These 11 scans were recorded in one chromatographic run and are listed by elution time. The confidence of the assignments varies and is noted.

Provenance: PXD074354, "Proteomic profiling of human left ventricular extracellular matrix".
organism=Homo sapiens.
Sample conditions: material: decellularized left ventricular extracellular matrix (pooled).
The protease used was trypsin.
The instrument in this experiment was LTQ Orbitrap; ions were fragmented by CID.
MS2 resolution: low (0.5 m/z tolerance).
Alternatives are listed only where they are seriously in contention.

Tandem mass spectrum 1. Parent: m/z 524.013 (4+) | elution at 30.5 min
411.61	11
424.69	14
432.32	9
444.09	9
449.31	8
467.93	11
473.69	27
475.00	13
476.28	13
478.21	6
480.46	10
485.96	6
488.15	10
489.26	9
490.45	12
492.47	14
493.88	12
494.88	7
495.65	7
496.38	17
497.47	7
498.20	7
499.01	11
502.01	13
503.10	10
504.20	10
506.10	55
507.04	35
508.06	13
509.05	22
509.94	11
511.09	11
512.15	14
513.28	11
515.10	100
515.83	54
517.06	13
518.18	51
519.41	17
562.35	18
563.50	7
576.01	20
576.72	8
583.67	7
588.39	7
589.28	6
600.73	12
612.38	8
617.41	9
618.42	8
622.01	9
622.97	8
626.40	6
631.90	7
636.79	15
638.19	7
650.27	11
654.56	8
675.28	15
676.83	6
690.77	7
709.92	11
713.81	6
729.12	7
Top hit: IHTTGFKDQNEM[Oxidation]LSSLQK - fairly high, 90%
Modifications: oxidation on M12
Elemental formula: C89H145N25O31S
Explained intensity: 16%
Cleavages seen: 3 of 17
Annotation: b_9++ = 515.10, y_5 = 562.35, y_5 iso1 = 563.50, y_6 = 675.28, b_12++ or y_12-H2O++ = 709.92

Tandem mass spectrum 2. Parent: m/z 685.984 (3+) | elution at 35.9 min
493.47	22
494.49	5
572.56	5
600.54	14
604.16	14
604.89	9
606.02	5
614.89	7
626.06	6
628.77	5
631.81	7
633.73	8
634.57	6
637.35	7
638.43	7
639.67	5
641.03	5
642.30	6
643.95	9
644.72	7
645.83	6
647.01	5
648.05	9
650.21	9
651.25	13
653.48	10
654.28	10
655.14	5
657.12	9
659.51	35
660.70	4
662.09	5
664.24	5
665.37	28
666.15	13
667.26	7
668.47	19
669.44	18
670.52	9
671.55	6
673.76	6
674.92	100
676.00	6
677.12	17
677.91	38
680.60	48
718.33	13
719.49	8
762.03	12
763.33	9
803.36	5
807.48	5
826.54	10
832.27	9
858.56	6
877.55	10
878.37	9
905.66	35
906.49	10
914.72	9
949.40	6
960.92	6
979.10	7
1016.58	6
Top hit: FVFHQEQVYC[Carbamidomethyl]PDC[Carbamidomethyl]AKK - fairly high, 90%
Modifications: carbamidomethylation on C10 and carbamidomethylation on C13
Elemental formula: C92H134N24O26S2
Explained intensity: 15%
Cleavages seen: 4 of 15
Annotation: y_14+++ or y_5-NH3 = 604.16, b_5 = 659.51, b_5 iso1 = 660.70, y_6 or b_11++ = 718.33, y_12++ = 763.33, y_13++ = 832.27, y_14++ = 905.66

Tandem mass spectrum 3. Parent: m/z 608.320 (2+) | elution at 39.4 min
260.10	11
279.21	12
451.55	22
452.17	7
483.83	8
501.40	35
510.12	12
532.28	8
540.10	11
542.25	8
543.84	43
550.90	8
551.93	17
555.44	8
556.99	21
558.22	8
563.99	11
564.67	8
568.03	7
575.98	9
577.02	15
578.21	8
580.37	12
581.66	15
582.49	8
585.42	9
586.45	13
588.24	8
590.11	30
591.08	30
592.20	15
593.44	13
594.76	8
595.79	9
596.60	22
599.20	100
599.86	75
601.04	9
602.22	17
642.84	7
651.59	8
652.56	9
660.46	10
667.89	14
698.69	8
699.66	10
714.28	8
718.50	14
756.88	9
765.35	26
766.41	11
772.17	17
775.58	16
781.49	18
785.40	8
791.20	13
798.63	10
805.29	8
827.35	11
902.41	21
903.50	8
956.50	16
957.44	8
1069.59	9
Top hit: LTVHNFDELK - high, 99%
Modifications: none
Elemental formula: C55H86N14O17
Explained intensity: 28%
Cleavages seen: 8 of 9
Annotation: y_2 = 260.10, y_8++ = 501.40, y_9++ = 551.93, prec-H2O++ = 599.20, y_5 = 651.59, y_6 = 765.35, y_6 iso1 = 766.41, b_7 = 827.35, y_7 = 902.41, y_7 iso1 = 903.50, b_8 = 956.50, b_8 iso1 = 957.44, b_9 = 1069.59

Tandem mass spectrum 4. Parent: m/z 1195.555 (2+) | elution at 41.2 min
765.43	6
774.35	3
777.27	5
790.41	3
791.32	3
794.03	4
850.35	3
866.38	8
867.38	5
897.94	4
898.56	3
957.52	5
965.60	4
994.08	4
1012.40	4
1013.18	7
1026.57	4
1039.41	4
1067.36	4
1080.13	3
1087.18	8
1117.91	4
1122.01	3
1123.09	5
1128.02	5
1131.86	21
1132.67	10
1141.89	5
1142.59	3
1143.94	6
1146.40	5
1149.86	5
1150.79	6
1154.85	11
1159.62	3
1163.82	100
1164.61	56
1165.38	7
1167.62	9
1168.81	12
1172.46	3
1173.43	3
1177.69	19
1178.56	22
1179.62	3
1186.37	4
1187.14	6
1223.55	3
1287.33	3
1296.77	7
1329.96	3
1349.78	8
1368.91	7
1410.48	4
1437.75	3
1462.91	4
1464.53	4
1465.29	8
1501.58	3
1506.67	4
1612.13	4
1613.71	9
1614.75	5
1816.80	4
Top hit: M[Oxidation]ASVGLSDIAM[Oxidation]DTTVTHATSHGR - fairly high, 90%
Modifications: oxidation on M1 and oxidation on M11
Elemental formula: C96H160N30O37S2
Explained intensity: 11%
Cleavages seen: 5 of 22
Annotation: y_7 = 765.43, b_8 = 777.27, y_8 = 866.38, y_8 iso1 = 867.38, y_9 = 965.60, y_11 = 1167.62, b_12 = 1223.55, b_15-H2O = 1506.67, y_15 = 1613.71, y_15 iso1 = 1614.75

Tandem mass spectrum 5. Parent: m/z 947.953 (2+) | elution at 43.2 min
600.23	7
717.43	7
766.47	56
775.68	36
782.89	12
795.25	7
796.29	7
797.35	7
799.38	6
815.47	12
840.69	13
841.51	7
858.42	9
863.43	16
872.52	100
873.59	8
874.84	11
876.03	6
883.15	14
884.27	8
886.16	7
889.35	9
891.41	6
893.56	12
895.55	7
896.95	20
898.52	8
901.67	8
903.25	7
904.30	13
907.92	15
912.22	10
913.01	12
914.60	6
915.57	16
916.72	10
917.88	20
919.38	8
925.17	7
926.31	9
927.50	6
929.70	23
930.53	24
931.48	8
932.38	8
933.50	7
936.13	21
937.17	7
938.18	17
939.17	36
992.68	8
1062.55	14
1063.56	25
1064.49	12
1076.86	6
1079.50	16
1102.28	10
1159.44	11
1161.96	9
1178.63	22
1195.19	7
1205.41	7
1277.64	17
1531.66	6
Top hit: NTDTSVVVSWEESKDAK - high, 99%
Modifications: none
Elemental formula: C80H127N21O32
Explained intensity: 19%
Cleavages seen: 6 of 16
Annotation: b_6-H2O = 600.23, b_7 = 717.43, y_14++ = 782.89, b_8-NH3 = 799.38, y_15++ = 840.69, b_9 = 903.25, prec-H2O++ = 939.17, y_8 = 992.68, y_9-NH3 = 1062.55, y_9 = 1079.50, y_10 = 1178.63, y_11 = 1277.64

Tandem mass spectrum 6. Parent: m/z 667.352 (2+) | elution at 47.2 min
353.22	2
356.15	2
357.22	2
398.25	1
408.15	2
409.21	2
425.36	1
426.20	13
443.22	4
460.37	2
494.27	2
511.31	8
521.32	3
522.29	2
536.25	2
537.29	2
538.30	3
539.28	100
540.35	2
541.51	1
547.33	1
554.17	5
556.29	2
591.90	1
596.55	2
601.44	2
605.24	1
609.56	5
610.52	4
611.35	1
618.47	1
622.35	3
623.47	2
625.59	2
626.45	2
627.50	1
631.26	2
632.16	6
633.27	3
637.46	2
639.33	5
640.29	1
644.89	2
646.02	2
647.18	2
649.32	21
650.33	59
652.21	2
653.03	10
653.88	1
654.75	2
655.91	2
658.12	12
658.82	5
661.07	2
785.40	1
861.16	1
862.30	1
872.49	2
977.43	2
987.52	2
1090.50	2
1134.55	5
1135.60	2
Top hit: AKFDSALEDLPK - fairly high, 90%
Modifications: none
Elemental formula: C60H96N14O20
Explained intensity: 7%
Cleavages seen: 3 of 11
Annotation: a_5 = 521.32, prec-H2O++ = 658.12, y_8 = 872.49, b_9 = 977.43, y_10 = 1134.55, y_10 iso1 = 1135.60

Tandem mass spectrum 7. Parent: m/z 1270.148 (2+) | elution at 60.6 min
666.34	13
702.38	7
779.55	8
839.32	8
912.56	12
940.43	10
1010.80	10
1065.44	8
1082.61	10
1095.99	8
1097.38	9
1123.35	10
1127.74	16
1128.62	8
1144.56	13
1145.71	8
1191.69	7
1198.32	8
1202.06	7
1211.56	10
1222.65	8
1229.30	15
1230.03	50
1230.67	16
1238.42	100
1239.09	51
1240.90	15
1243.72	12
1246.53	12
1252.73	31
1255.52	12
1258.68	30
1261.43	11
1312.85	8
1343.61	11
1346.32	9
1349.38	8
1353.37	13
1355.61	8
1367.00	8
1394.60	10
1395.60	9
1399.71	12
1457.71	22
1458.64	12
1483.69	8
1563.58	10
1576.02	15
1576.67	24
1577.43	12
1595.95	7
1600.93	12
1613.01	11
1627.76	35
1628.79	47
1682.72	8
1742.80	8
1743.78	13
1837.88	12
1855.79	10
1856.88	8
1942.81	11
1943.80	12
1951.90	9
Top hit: IGDVVLSIDGINAQGM[Oxidation]THLEAQNK - fairly high, 90%
Modifications: oxidation on M16
Elemental formula: C107H179N31O38S
Explained intensity: 29%
Cleavages seen: 11 of 23
Annotation: b_7-H2O = 666.34, y_6 = 702.38, b_8-H2O = 779.55, y_7 = 839.32, b_9 = 912.56, y_8 = 940.43, b_11 = 1082.61, y_21++ = 1127.74, y_10 = 1144.56, y_10 iso1 = 1145.71, y_11-NH3 = 1255.52, prec-H2O++ = 1261.43, y_12 = 1343.61, y_13 = 1457.71, y_13 iso1 = 1458.64, y_15 = 1627.76, b_17-H2O = 1682.72, y_16 = 1742.80, b_18 = 1837.88, y_17 = 1855.79, y_17 iso1 = 1856.88, y_18 = 1942.81, y_18 iso1 = 1943.80

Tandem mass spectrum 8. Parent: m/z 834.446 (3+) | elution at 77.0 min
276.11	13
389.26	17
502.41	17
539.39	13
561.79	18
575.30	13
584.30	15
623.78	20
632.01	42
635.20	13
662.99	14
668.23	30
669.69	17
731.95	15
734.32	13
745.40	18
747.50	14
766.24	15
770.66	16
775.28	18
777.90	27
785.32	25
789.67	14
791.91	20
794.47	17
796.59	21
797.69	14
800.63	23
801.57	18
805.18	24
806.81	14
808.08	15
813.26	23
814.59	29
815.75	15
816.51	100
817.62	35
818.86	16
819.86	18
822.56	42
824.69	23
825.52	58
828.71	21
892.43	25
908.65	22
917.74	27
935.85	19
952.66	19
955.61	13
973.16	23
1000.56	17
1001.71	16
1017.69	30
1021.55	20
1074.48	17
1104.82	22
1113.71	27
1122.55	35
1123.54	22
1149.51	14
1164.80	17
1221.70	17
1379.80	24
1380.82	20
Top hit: LIQLAEGNLNTLVTEM[Oxidation]NELLTR - high, 99%
Modifications: oxidation on M16
Elemental formula: C107H185N29O37S
Explained intensity: 40%
Cleavages seen: 14 of 21
Annotation: y_2 = 276.11, y_3 = 389.26, y_4 = 502.41, b_5 = 539.39, y_9++ = 561.79, b_11++ = 584.30, b_12-H2O++ = 632.01, y_11++ or b_6 = 668.23, b_14-H2O++ = 731.95, y_6 = 745.40, y_13++ = 775.28, b_15-H2O++ = 796.59, prec-H2O+++ = 828.71, y_7 = 892.43, y_16++ = 917.74, b_9 = 952.66, b_18++ = 1000.56, y_18++ = 1017.69, y_8 = 1021.55, y_19++ = 1074.48, b_20++ = 1113.71, y_9 = 1122.55, y_9 iso1 = 1123.54, y_10 = 1221.70, b_13 = 1379.80, b_13 iso1 = 1380.82

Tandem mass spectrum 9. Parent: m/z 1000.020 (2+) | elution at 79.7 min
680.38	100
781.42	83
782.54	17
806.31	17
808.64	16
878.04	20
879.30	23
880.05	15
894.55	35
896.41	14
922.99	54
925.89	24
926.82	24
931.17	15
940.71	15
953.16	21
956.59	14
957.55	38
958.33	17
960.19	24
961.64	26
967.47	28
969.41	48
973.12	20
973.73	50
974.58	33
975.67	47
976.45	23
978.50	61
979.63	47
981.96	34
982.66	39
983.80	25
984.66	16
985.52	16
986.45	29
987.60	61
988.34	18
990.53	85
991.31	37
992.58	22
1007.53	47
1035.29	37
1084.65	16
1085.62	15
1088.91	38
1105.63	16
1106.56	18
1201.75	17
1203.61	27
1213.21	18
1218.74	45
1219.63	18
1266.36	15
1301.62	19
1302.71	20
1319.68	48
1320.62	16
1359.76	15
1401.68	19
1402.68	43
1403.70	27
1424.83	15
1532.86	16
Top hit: IQWFFNGVLLTPSADYK - fairly high, 90%
Modifications: none
Elemental formula: C97H139N21O25
Explained intensity: 27%
Cleavages seen: 6 of 16
Annotation: y_6 = 680.38, y_7 = 781.42, y_7 iso1 = 782.54, y_8 = 894.55, b_8 = 992.58, y_9 = 1007.53, b_9 = 1105.63, y_10 = 1106.56, b_10-NH3 = 1201.75, b_10 = 1218.74, b_10 iso1 = 1219.63, b_11-NH3 = 1302.71, b_11 = 1319.68, b_11 iso1 = 1320.62, y_13 = 1424.83

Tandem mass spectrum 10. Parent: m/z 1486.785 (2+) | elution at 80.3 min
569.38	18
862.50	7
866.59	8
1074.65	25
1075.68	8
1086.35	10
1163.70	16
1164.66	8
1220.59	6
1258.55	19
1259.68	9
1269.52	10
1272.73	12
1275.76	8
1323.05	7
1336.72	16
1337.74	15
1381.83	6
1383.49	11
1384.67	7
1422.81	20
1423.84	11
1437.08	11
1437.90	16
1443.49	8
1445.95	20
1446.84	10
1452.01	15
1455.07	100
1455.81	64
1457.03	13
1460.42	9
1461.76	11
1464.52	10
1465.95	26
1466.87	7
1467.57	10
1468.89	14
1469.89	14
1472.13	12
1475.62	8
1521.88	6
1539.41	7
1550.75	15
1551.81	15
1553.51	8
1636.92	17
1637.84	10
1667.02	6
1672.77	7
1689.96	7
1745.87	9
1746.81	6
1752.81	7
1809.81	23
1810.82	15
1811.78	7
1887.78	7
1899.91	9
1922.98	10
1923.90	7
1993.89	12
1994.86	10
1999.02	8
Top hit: KQNVVPTVLALGSDVDM[Oxidation]DVLTTLSLGDR - fairly high, 90%
Modifications: oxidation on M17
Elemental formula: C127H218N34O45S
Explained intensity: 35%
Cleavages seen: 11 of 27
Annotation: b_5 = 569.38, y_8 = 862.50, b_8 = 866.59, y_10 = 1074.65, y_10 iso1 = 1075.68, b_11 = 1163.70, b_11 iso1 = 1164.66, y_12 = 1336.72, y_12 iso1 = 1337.74, b_14 = 1422.81, b_14 iso1 = 1423.84, b_15 = 1521.88, y_14 = 1550.75, y_14 iso1 = 1551.81, b_16 = 1636.92, b_16 iso1 = 1637.84, y_16 = 1752.81, y_17 = 1809.81, y_17 iso1 = 1810.82, y_18 = 1922.98, y_18 iso1 = 1923.90, y_19 = 1993.89, y_19 iso1 = 1994.86

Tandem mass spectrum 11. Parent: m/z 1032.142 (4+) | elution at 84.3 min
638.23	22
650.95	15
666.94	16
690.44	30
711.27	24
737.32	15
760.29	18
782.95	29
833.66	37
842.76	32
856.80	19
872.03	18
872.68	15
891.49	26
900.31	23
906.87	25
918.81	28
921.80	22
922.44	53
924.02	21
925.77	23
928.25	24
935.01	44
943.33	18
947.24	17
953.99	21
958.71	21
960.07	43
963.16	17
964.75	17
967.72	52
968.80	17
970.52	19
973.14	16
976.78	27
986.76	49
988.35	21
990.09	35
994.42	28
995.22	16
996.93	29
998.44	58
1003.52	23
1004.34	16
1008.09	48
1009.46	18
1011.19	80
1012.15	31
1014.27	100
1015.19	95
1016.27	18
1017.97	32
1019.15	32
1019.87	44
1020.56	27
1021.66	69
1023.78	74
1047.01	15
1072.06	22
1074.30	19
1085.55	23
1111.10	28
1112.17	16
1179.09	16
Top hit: unidentified